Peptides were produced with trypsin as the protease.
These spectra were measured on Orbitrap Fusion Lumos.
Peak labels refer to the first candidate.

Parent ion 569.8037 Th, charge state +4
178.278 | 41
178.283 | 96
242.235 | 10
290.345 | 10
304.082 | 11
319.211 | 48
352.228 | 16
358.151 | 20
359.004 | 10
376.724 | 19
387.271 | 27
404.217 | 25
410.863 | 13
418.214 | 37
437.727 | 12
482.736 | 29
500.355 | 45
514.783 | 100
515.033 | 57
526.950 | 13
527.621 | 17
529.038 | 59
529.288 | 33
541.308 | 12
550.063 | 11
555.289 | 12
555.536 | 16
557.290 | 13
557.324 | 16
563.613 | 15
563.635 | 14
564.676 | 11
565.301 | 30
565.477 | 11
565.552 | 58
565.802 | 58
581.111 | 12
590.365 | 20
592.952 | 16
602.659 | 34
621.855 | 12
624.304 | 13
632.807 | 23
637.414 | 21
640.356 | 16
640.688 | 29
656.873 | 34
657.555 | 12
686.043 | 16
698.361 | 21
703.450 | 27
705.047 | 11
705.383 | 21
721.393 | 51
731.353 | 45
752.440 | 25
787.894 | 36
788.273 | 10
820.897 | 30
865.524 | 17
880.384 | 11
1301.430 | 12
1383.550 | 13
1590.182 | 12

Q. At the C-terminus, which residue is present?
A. R (arginine).

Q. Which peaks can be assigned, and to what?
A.
ion	m/z
y3 +IVR	387.271
y4 +L	500.355
y5 +H	637.414
y5^2+	319.211
y6 +D	752.440
y6^2+	376.724
y7 +L	865.524
y9^2+ +TF	557.324
y11^2+ +AQ	656.873
y12^2+ +E	721.393
y13^3+ +H	526.950
y15^3+ +NL	602.659
y16^3+ +I	640.356
y17^3+ +H	686.043
y17^4+	514.783
y18^3+ +G	705.047
y18^4+	529.038
b3 +YGH	358.151
b6 +INL	698.361
b7^2+ +H	418.214
b8^2+ +E	482.736
b11^2+ +AQT	632.807
b15^3+	592.952
precursor-H2O^4+	565.301
precursor-NH3^4+	565.552
y17^4+ 13C	515.033
y18^4+ 13C	529.288
precursor-NH3^4+ 13C	565.802
y16^3+ 13C	640.688
y18^3+ 13C	705.383

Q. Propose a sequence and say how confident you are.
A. YGHINLHEAQTFLDHLIVR
Conf.: very strong